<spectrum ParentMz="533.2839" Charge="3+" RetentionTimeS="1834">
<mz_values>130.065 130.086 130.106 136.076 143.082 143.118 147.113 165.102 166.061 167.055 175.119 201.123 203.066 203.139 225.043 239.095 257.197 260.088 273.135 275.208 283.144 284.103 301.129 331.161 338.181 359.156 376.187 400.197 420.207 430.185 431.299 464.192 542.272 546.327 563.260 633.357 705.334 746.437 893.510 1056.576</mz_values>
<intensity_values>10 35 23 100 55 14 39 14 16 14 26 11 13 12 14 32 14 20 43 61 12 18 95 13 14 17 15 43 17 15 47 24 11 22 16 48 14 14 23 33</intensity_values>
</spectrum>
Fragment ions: y1-NH3 = 130.086, imm Y = 136.076, b2 = 143.082, y1 = 147.113, IS internal = 201.123, SD internal = 203.066, y2-H2O = 257.197, SDG internal = 260.088, YH-CO internal = 273.135, y2 = 275.208, YH internal = 301.129, SDGV internal = 359.156, VYH internal = 400.197, y4 = 431.299, YHY internal = 464.192, b5 = 542.272, y5 = 546.327, VYHY internal = 563.260, y6 = 633.357, b6 = 705.334, y7 = 746.437, y8 = 893.510, y9 = 1056.576
Suggested sequence: AAVYHYFISDGVKK, probability 99%
Mods: none; Chemical formula: C76H112N18O20; Calculated monoisotopic mass: 1596.8300 Da; Precursor mass error: -0.1 ppm; Explained intensity: 74%; Cleavages seen: 9 of 13; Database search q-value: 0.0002; Measured neutral mass: 1596.830 Da; Residues whose order the peaks leave open: V3-H5, G11-V12

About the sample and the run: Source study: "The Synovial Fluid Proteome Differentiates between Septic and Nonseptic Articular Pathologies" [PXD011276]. Sample: Equus caballus. Enzymatic digestion was performed using trypsin. Measurements were performed with Q Exactive as the instrument.